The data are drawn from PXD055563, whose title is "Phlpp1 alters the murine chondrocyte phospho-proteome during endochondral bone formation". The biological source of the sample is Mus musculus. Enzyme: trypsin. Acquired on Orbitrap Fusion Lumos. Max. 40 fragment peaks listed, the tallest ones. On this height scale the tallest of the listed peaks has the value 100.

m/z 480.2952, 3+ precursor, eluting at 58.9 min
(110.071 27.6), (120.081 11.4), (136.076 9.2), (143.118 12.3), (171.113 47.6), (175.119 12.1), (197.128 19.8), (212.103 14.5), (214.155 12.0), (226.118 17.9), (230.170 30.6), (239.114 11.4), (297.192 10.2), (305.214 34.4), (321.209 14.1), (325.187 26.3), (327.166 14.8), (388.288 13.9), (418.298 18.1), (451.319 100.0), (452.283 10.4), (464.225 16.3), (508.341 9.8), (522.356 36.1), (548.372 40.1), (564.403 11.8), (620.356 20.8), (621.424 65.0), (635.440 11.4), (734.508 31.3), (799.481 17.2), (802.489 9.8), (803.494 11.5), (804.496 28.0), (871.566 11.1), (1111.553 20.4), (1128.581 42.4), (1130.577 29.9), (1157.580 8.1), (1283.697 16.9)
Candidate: LGAPQTHLGLK[+304.2071] - near certain
Mods: a TMTpro tag on K11 | Chemical formula: C59[13C]7H112N16[15N]2O17 | Theoretical neutral mass: 1437.8628 Da | Mass error: +0.6 ppm | Bond coverage: 6 of 10
Fragment assignments: {"110.071": "immonium H", "143.118": "a2+", "171.113": "b2+", "214.155": "a3+", "226.118": "int. GAP", "305.214": "tag ion", "327.166": "int. PQT", "451.319": "y1+", "464.225": "int. PQTH", "564.403": "y2+", "621.424": "y3+", "734.508": "y4+", "871.566": "y5+"}